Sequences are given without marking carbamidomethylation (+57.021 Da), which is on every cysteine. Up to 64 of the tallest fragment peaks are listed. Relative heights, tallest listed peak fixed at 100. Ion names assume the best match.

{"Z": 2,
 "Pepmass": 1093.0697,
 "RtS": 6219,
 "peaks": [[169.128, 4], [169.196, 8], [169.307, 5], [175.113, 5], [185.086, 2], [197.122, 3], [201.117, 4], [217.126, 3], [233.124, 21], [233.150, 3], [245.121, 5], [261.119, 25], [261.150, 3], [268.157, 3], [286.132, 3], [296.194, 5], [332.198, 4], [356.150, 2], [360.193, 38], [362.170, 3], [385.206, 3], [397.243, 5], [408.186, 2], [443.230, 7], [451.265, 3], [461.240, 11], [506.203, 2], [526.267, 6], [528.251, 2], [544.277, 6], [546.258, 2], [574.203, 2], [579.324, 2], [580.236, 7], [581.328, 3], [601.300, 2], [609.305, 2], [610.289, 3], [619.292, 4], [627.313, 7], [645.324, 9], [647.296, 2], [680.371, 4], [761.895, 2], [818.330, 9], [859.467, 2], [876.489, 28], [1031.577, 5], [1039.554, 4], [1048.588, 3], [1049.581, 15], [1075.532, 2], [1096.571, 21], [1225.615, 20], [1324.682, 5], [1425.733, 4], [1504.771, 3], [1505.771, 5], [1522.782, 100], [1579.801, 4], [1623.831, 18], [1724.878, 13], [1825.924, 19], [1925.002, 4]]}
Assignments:
m/z 451.27: y3 +YLR
m/z 579.32: y4 +Q
m/z 680.37: y5 +T
m/z 876.49: y7 +PV
m/z 1039.55: y8 +Y
m/z 1096.57: y9 +G
m/z 1225.62: y10 +E
m/z 1324.68: y11 +V
m/z 1425.73: y12 +T
m/z 1522.78: y13 +P
m/z 761.90: y13^2
m/z 1623.83: y14 +T
m/z 1724.88: y15 +T
m/z 1825.92: y16 +T
m/z 1925.00: y17 +V
m/z 360.19: b3 +M(+15.99)LV
m/z 461.24: b4 +T
m/z 859.47: y7-NH3
m/z 1504.77: y13-H2O
m/z 296.19: b3-CH4SO
m/z 397.24: b4-CH4SO
m/z 443.23: b4-H2O
m/z 544.28: b5-H2O
m/z 645.32: b6-H2O
m/z 332.20: a3
m/z 647.30: int. PTVEGY
m/z 1505.77: y13-H2O iso1
Call: M(+15.99)LVTTTPTVEGYPVTQYLR (moderate); M(+15.99)IVTTTPTVEGYPVTQYLR (very low)
I/L variants: identical fragment masses.
Observed mass: 2184.125 Da

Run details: Digestion of the proteins employed trypsin. Spectra were acquired by HCD fragmentation; the instrument was Q Exactive Plus.